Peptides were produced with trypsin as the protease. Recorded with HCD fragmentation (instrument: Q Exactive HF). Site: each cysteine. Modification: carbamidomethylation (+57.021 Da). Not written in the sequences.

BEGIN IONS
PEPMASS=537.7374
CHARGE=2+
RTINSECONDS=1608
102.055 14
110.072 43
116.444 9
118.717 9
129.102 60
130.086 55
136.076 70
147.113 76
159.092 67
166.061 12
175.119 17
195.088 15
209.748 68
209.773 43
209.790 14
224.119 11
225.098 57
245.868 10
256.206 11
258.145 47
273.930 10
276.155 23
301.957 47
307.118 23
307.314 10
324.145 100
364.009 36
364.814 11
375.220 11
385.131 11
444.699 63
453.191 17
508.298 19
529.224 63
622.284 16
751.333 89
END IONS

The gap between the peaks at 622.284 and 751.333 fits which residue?
They sit 129.049 apart, and that matches glutamate (E) (residue mass 129.043).

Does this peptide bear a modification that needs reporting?
No, nothing to report.

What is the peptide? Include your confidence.
* WHECSVEK 99%

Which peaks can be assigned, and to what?
y1: 147.113
y2: 276.155
y3: 375.220
y5: 622.284
y6: 751.333
y7 2+: 444.699
b2: 324.145
b3: 453.191
b4 2+: 307.118
y1-H2O: 129.102
y1-NH3: 130.086
y2-H2O: 258.145
parent-NH3 2+: 529.224
Imm-E: 102.055
Imm-H: 110.072
Imm-W: 159.092

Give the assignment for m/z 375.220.
Assignment for m/z 375.220: y3, i.e. the last 3 residues (VEK), charge 1+.

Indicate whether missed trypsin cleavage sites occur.
No, none.

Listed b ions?
b2, b3 and b4.

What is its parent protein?
Adenylyl-sulfate kinase 1, chloroplastic (APK1, Q43295), residues 83 to 90 (shared; other genes: 2).